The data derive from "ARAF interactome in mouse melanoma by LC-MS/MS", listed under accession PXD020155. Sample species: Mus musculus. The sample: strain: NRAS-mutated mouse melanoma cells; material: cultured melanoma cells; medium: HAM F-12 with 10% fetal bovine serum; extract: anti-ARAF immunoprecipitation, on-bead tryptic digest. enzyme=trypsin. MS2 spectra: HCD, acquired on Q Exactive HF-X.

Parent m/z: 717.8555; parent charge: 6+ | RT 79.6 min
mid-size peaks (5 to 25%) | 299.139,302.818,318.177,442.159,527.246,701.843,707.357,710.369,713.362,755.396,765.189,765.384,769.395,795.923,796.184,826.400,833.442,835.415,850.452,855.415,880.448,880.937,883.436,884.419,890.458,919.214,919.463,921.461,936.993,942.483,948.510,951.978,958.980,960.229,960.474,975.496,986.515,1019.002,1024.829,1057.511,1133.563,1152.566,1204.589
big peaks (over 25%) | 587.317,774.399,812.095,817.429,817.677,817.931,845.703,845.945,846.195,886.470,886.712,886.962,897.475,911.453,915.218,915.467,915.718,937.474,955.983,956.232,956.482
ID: NMGYYDYISPRFM[+15.9949]TLLGHSRPIWYVGRDPAAAPATGNK (outside chance, 35%); else NM[+15.9949]GYYDYISPRFMTLLGHSRPIWYVGRDPAAAPATGNK (outside chance, 25%); else something unlisted (uncertain, 40%)
Ions assigned for the first candidate:
ion	m/z
y3	318.177
y6	587.317
y21+++	755.396
y22+++	774.399
y23+++	812.095
y10-NH3	880.448
y10	897.475
y18++	942.483